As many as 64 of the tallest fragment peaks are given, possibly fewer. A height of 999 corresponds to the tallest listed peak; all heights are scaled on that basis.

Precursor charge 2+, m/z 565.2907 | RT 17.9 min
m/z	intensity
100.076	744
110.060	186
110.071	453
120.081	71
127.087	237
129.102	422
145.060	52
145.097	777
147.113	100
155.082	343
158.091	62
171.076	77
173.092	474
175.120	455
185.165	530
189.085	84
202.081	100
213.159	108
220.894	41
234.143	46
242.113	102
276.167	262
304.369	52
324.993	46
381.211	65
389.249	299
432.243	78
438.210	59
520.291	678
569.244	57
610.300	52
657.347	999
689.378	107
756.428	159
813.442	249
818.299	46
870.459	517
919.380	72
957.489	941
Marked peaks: 175.12 [y1 +R], 276.17 [y2 +T], 389.25 [y3 +L], 520.29 [y4 +M], 657.35 [y5 +H], 756.43 [y6 +V], 813.44 [y7 +G], 870.46 [y8 +G], 957.49 [y9 +S], 173.09 [b2 +AT], 610.30 [b7], 158.09 [y1-NH3], 155.08 [b2-H2O], 242.11 [b3-H2O], 145.10 [a2], 145.06 [int SG], 171.08 [int TS-H2O], 189.09 [int TS], 202.08 [int SGG], 110.07 [imm(H)]
Assignment: ATSGGVHMLTR, secure
Mods: none | Precursor error: -3.7 ppm | Explained intensity: 70% | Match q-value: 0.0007 | Protein match: Uncharacterized protein (PCOR1329_LOCUS20559, A0ABN9RGM4) | Location: 45-55

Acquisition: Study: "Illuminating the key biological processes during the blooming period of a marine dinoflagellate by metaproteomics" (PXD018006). Species sampled: Prorocentrum donghaiense. Recorded for this sample: material: cells (field phytoplankton); setting: coastal sea, dinoflagellate bloom area; extract: tryptic peptides, high-pH reversed-phase fraction. The sample was digested using trypsin. The instrument in this experiment was Q Exactive HF; ions were fragmented by HCD.